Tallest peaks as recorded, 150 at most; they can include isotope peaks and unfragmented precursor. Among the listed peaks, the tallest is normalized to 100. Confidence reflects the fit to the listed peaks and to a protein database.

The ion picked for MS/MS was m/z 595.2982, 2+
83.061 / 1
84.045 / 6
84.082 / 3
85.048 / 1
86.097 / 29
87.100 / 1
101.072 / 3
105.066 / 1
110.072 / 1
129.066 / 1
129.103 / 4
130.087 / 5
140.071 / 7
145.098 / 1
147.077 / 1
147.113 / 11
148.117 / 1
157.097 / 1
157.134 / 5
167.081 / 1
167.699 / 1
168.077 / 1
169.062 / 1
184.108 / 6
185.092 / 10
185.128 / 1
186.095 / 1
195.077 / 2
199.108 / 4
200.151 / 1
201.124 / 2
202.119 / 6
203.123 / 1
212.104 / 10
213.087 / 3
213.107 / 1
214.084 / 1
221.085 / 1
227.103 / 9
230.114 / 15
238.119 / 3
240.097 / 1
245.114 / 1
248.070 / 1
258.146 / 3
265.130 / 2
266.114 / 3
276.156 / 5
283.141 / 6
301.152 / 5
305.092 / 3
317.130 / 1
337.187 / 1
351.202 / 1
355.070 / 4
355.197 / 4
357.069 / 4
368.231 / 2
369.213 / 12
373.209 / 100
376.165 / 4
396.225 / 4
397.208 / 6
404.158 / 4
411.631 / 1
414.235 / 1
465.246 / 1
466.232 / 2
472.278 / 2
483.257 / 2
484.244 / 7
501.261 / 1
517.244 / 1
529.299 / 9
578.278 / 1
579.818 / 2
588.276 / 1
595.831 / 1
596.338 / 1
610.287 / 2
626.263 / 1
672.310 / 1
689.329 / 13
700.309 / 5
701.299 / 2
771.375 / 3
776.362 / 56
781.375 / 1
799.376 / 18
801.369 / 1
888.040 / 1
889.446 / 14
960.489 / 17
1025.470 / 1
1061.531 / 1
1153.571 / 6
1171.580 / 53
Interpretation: QTAISC[Carbamidomethyl]GVPEK, near certain
Molecular formula: C49H84N14O18S; Calculated mass: 1188.5809 Da; Precursor error: +0.8 ppm; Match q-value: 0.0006; Protein: Ribonuclease J (rnj, P56185); Residues: 535-545; Species: Helicobacter pylori; Measured neutral mass: 1188.582 Da; Residues the ladder does not order: none
Interpreted peaks: 147.113 (y1); 276.156 (y2); 373.209 (y3); 472.278 (y4); 529.299 (y5); 689.329 (y6); 776.362 (y7); 889.446 (y8); 960.489 (y9); 1061.531 (y10); 230.114 (b2); 301.152 (b3); 414.235 (b4); 129.103 (y1-H2O); 130.087 (y1-NH3); 258.146 (y2-H2O); 355.197 (y3-H2O); 672.310 (y6-NH3); 212.104 (b2-H2O); 213.087 (b2-NH3); 283.141 (b3-H2O); 396.225 (b4-H2O); 397.208 (b4-NH3); 483.257 (b5-H2O); 484.244 (b5-NH3); 700.309 (b7-H2O); 701.299 (b7-NH3); 799.376 (b8-H2O); 1025.470 (b10-H2O); 101.072 (a1); 202.119 (a2); 157.097 (internal GV); 157.134 (internal AI-CO); 185.128 (internal AI); 199.108 (internal PE-CO); 201.124 (internal IS); 227.103 (internal PE); 248.070 (internal SC[Carbamidomethyl]); 305.092 (internal SC[Carbamidomethyl]G); 317.130 (internal C[Carbamidomethyl]GV); 404.158 (internal SC[Carbamidomethyl]GV); 84.045 (Imm-E-H2O); 84.082 (Imm-K-NH3); 86.097 (Imm-L/I); 85.048 (Imm-E-H2O M+1); 87.100 (Imm-L/I M+1); 148.117 (y1 M+1); 203.123 (a2 M+1); 213.107 (b2-H2O M+1)

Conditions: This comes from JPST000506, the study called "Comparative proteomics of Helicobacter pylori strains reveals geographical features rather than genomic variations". Recorded for this sample: organism: Helicobacter pylori. Digestion of the proteins employed trypsin.